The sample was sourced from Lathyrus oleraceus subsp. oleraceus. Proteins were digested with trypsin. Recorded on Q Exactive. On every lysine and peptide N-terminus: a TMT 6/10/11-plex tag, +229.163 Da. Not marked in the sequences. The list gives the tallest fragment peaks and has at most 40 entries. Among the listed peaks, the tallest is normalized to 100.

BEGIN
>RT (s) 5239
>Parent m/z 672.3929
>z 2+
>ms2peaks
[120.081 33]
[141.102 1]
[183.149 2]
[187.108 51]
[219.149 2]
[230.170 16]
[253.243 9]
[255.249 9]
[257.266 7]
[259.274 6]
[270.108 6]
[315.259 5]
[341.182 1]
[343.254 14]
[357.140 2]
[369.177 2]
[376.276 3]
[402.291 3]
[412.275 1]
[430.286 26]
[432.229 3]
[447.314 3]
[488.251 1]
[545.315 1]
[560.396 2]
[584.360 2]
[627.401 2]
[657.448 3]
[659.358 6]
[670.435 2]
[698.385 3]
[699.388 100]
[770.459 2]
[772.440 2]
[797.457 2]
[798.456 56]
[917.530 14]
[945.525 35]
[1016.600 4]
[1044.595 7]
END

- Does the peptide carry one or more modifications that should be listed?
  No, none.

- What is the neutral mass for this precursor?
  Using (m/z − 1.00728) × 2, the mass is 1342.771 Da.

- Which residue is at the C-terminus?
  Alanine, written A.

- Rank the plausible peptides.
  LSPGDVFVIPA
Estimated confidence: very strong, 99%

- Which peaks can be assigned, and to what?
  m/z 187.11: y2+ +PA
m/z 343.25: b1+ +L
m/z 430.29: b2+ +S
m/z 584.36: b4+ +PG
m/z 699.39: b5+ +D
m/z 798.46: b6+ +V
m/z 945.53: b7+ +F
m/z 1044.60: b8+ +V
m/z 412.28: b2-H2O+
m/z 315.26: a1+
m/z 402.29: a2+
m/z 770.46: a6+
m/z 917.53: a7+
m/z 1016.60: a8+
m/z 270.11: internal-PGD
m/z 357.14: internal-SPGD
m/z 369.18: internal-PGDV
m/z 120.08: Imm-F
m/z 230.17: tag ion

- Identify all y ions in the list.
  y2.

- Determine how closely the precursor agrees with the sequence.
  Taking 672.3922 as the calculated m/z, the error equals +1.0 ppm.

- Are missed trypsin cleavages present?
  No.